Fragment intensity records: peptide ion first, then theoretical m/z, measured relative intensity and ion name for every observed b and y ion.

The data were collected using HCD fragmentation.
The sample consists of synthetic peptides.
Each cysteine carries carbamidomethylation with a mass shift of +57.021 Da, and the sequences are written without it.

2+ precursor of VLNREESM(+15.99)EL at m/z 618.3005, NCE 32
132.102 28 y1
213.160 31 b2
261.145 9 y2
327.203 2 b3
371.198 2 b6 2+
408.180 8 y3
414.714 7 b7 2+
483.304 14 b4
488.232 6 b8 2+
495.212 5 y4
552.753 7 b9 2+
612.346 19 b5
741.389 100 b6
828.421 79 b7
909.398 6 y7
975.456 88 b8
1023.441 53 y8
1104.499 51 b9
1136.525 16 y9

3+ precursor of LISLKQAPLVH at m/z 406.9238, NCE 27
156.077 75 y1
227.175 18 b2
233.145 10 y4 2+
255.145 16 y2
314.207 2 b3
368.229 4 y3
396.740 36 y7 2+
453.282 9 y8 2+
465.282 36 y4
496.798 100 y9 2+
536.319 23 y5
553.340 28 y10 2+
555.386 2 b5
664.378 21 y6
683.445 3 b6
754.482 1 b7
792.473 14 y7
851.535 2 b8
964.619 1 b9

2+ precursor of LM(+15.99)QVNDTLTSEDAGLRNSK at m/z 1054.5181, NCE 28
261.127 42 b2
389.185 59 b3
488.254 35 b4
504.289 18 y4
674.394 27 y6
717.324 20 b6
745.432 100 y7
810.895 17 y15 2+
860.458 52 y8
924.458 49 y17 2+
931.455 15 b8
989.501 17 y9
997.976 25 y18 2+
1032.503 15 b9
1076.533 56 y10
1177.581 74 y11
1290.665 44 y12
1363.605 15 b12
1391.713 77 y13
1506.740 30 y14
1620.782 88 y15
1719.851 32 y16

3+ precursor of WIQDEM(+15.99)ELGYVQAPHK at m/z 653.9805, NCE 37
147.113 10 y1
284.172 34 y2
300.171 14 b2
340.198 4 y6 2+
381.224 100 y3
428.229 6 b3
452.262 25 y4
543.256 8 b4
580.320 25 y5
672.299 9 b5
679.389 34 y6
819.334 8 b6
842.452 14 y7
899.473 72 y8
948.377 8 b7
1012.557 12 y9
1141.600 6 y10